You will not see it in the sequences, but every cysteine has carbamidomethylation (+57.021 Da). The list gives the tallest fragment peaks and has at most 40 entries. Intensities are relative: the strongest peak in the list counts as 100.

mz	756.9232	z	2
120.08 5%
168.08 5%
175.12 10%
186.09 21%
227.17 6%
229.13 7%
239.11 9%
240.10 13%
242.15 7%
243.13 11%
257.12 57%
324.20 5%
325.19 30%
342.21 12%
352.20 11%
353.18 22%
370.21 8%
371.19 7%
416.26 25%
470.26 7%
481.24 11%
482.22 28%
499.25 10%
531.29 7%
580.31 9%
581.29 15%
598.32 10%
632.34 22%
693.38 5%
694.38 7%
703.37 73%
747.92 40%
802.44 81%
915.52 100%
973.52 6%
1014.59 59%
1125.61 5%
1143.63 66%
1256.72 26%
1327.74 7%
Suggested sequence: QGAIEVLVATDVAAR
Posterior probability: 0.99
Mods: none
Error: +0.7 ppm
Cleavages seen: 11 of 14
Protein match: DEAD-box ATP-dependent RNA helicase CshA (cshA, A0ABM5M4I0)
Location: 289-303
Interpreted peaks:
120.08 5% (?)
168.08 5% (b2-H2O)
175.12 10% (y1)
186.09 21% (b2)
227.17 6% (?)
229.13 7% (a3)
239.11 9% (b3-H2O)
240.10 13% (b3-NH3)
242.15 7% (int. GAI)
243.13 11% (int. IE)
257.12 57% (b3)
324.20 5% (?)
325.19 30% (?)
342.21 12% (?)
352.20 11% (?)
353.18 22% (b4-NH3)
370.21 8% (b4)
371.19 7% (int. GAIE)
416.26 25% (y4)
470.26 7% (?)
481.24 11% (b5-H2O)
482.22 28% (b5-NH3)
499.25 10% (b5)
531.29 7% (y5)
580.31 9% (b6-H2O)
581.29 15% (b6-NH3)
598.32 10% (b6)
632.34 22% (y6)
693.38 5% (b7-H2O)
694.38 7% (b7-NH3)
703.37 73% (y7)
747.92 40% (p-H2O++)
802.44 81% (y8)
915.52 100% (y9)
973.52 6% (?)
1014.59 59% (y10)
1125.61 5% (?)
1143.63 66% (y11)
1256.72 26% (y12)
1327.74 7% (y13)

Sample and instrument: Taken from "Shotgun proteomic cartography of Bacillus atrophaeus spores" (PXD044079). The material is from Bacillus atrophaeus ATCC 9372. Recorded for this sample: strain: ATCC 9372; material: spores; extract: SDS-PAGE single band, trypsin digest. Digestion of the proteins employed trypsin. Acquisition was done on Q Exactive HF.